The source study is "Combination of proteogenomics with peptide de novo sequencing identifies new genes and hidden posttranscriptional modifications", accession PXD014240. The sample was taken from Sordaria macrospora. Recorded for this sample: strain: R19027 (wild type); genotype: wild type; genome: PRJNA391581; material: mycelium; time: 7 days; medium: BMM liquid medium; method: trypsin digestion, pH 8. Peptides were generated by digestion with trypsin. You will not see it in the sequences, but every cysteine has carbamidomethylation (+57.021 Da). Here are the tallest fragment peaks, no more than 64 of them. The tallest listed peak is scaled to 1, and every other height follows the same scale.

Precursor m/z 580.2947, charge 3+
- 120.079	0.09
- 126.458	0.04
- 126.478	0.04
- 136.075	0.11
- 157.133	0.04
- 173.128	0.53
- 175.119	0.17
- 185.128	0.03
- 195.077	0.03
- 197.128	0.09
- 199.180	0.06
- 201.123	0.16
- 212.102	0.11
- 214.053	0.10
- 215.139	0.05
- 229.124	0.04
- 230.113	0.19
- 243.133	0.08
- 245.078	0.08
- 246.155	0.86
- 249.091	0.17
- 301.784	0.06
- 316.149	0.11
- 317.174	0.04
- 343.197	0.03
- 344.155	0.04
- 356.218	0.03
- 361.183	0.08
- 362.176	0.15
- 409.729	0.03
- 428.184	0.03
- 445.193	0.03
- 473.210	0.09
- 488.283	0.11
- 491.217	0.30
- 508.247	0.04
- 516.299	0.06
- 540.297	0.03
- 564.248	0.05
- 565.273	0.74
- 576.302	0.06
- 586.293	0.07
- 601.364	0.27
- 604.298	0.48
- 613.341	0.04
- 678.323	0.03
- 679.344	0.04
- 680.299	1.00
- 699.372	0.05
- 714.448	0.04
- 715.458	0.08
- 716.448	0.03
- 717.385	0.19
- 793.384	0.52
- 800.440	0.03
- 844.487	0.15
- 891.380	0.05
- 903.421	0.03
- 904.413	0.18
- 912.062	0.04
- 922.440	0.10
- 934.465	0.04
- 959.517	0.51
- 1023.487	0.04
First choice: TM(ox)LELITQLDGFDAR - 99%
Mods: oxidation on M2
Intensity explained: 64%
Protein match: 26S proteasome regulatory subunit 7 homolog (SMACR_00604, A0A8S8ZNW1)
Residues: 304-318
Organism: Sordaria macrospora
Neutral mass: 1737.862 Da
Residues whose order the peaks leave open: T1-M2, T7-Q8
Peaks accounted for: 175.12 = y1, 246.16 = y2, 361.18 = y3, 508.25 = y4, 565.27 = y5, 680.30 = y6, 793.38 = y7, 249.09 = b2, 362.18 = b3, 491.22 = b4, 604.30 = b5, 717.39 = b6, 344.16 = y3-NH3, 904.41 = y8-NH3, 473.21 = b4-H2O, 586.29 = b5-H2O, 699.37 = b6-H2O, 576.30 = a5, 197.13 = int. IT-H2O, 212.10 = int. TQ-H2O, 215.14 = int. IT, 230.11 = int. TQ, 243.13 = int. LE, 343.20 = int. ITQ, 356.22 = int. LEL, 120.08 = imm. F